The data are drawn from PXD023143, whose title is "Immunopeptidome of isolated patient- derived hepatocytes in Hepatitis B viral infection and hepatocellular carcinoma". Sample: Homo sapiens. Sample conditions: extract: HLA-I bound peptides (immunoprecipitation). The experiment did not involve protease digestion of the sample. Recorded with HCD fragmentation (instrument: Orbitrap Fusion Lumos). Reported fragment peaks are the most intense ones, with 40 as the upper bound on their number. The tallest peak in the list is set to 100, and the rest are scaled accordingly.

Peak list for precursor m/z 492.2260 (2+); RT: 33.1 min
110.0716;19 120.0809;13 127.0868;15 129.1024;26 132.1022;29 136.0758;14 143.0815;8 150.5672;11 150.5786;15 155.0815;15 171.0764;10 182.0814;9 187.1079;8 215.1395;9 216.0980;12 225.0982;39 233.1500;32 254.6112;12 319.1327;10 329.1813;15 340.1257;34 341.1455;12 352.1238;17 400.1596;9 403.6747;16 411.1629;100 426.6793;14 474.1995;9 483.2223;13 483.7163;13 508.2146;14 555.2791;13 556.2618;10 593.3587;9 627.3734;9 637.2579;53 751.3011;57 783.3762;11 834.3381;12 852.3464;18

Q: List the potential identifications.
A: SHDAPENTL [99%]

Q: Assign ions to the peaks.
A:
m/z 132.1022: y1
m/z 233.1500: y2
m/z 225.0982: b2
m/z 340.1257: b3
m/z 411.1629: b4
m/z 508.2146: b5
m/z 254.6112: b5^2
m/z 637.2579: b6
m/z 319.1327: b6^2
m/z 751.3011: b7
m/z 852.3464: b8
m/z 426.6793: b8^2
m/z 215.1395: y2-H2O
m/z 329.1813: y3-H2O
m/z 555.2791: y5-H2O
m/z 556.2618: y5-NH3
m/z 834.3381: b8-H2O
m/z 483.2223: precursor-H2O^2
m/z 483.7163: precursor-NH3^2
m/z 216.0980: int. NT
m/z 341.1455: int. PEN
m/z 110.0716: immonium H

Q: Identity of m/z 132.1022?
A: That peak, m/z 132.1022, is y1: the last residue (L), charge 1+.

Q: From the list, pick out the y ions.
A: y1 and y2.

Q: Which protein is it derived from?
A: Glycerophosphodiester phosphodiesterase 1 (GDE1, Q9NZC3), residues 74 to 82.

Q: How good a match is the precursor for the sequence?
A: The calculated m/z comes out at 492.2251, for an error of +1.9 ppm.